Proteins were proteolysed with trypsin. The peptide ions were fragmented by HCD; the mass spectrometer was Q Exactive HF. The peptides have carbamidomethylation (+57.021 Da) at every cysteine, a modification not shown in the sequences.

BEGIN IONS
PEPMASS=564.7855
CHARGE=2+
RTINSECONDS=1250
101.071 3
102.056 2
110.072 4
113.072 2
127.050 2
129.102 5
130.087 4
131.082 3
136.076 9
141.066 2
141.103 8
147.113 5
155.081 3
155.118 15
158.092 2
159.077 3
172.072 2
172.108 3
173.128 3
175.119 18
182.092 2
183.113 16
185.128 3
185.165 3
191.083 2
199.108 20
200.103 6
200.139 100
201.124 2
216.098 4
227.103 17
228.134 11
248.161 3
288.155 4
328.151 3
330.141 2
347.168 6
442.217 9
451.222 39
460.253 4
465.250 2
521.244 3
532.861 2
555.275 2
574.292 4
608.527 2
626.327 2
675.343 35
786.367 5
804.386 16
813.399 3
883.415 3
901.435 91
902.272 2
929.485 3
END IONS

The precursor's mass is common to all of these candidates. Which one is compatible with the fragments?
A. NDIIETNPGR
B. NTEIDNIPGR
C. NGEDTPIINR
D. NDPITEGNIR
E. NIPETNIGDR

Choose E, NIPETNIGDR.

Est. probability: 99%
Ion assignments:
ion	m/z
y1 +R	175.119
y3 +GD	347.168
y4 +I	460.253
y5 +N	574.292
y6 +T	675.343
y7 +E	804.386
y8 +P	901.435
y8²⁺	451.222
b2 +NI	228.134
b5 +PET	555.275
y1-NH3	158.092
y3-NH3	330.141
y7-H2O	786.367
y8-H2O	883.415
y8-H2O²⁺	442.217
a2	200.139
int. PE-CO	199.108
int. TN	216.098
int. PE	227.103
int. PET	328.151
immonium E	102.056